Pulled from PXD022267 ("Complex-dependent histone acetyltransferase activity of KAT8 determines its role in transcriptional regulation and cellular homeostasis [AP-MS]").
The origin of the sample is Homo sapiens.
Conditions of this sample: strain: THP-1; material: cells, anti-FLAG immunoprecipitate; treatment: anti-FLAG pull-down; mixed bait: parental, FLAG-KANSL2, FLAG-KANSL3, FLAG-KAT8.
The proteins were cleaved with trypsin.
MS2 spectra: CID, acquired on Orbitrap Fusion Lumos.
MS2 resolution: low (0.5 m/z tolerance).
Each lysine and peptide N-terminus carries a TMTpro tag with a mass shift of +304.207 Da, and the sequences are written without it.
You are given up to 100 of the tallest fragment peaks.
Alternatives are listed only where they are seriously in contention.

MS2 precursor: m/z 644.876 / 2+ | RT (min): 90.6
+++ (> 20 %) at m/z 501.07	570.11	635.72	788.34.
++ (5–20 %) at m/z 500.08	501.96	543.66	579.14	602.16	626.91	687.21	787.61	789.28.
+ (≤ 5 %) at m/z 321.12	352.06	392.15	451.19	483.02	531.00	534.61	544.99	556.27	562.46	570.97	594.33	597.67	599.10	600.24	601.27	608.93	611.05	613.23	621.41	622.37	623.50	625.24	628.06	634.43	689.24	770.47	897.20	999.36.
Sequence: SPISVPGGSAL
P(correct): 99%
PTMs: only the fixed ones
Bonds covered: 3 of 10
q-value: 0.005
Cleavage: one end was not made by the enzyme
Order not fixed by the main ion series: S1-I3, P6-L11
Assignments:
501.07,y6
600.24,y7
687.21,y8
602.16,b3
689.24,b4
788.34,b5
635.72,p-H2O^2
501.96,y6 M+1
601.27,y7 M+1
789.28,b5 M+1